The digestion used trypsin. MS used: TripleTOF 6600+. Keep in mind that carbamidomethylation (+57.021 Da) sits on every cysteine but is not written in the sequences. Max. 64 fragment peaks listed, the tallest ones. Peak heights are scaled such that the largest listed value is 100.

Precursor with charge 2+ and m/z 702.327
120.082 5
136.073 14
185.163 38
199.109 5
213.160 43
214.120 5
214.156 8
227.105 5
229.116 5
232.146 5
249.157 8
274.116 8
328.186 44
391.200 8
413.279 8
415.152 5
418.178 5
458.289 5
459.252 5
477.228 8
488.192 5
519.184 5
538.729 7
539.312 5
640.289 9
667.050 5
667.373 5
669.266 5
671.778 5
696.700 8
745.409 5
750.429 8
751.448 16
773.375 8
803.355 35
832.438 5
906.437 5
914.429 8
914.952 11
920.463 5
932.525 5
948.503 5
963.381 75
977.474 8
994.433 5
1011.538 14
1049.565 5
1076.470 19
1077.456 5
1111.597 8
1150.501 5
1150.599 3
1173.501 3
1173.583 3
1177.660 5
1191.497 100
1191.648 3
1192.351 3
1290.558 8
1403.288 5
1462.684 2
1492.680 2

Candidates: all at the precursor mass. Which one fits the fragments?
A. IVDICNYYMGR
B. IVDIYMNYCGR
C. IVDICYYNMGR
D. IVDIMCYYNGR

The peptide is IVDICYYNMGR (C). Matched ions (b and y): 8 for A, 8 for B, 10 for C and 7 for D.

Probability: 99%
Marked peaks:
- immonium Y, 136.07
- a2, 185.16
- b2, 213.16
- int(DI), 229.12
- b3, 328.19
- y4, 477.23
- y8++, 538.73
- y5, 640.29
- y6, 803.36
- y7, 963.38
- y8, 1076.47
- y9-H2O, 1173.50
- y9, 1191.50
- y10, 1290.56